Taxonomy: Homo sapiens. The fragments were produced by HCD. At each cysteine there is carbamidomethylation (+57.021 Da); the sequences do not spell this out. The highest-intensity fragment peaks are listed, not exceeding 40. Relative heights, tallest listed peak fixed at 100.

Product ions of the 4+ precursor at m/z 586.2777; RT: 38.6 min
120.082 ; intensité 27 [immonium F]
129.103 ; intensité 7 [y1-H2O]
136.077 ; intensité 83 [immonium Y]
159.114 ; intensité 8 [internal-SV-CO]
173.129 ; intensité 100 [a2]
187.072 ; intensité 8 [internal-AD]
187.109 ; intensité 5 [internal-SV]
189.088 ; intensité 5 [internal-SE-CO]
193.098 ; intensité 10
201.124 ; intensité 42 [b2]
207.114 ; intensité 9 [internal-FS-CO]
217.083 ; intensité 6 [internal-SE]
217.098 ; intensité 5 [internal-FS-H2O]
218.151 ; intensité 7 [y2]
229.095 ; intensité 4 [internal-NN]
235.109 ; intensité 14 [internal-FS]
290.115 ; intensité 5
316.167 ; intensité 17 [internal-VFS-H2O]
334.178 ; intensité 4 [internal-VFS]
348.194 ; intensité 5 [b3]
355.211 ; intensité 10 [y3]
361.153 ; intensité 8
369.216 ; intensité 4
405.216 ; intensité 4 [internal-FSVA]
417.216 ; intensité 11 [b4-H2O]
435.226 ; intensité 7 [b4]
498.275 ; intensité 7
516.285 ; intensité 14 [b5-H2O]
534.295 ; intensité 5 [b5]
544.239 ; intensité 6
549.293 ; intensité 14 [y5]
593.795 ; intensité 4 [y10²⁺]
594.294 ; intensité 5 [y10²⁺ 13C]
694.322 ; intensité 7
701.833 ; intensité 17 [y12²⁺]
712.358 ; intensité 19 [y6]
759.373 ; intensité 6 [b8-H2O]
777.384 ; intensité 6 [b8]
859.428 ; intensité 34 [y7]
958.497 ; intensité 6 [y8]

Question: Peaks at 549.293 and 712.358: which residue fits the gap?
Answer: The distance between the peaks is 163.065, which fits the residue mass of tyrosine (Y), 163.063.

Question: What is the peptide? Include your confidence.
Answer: TVFSVADGYSENNVFYGHHAK (confidence 0.99)

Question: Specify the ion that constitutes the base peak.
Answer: m/z 173.129 = a2; the first 2 residues (TV), charge 1+, minus CO.

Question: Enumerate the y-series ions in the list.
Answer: y2, y3, y5, y6, y7, y8, y10 and y12.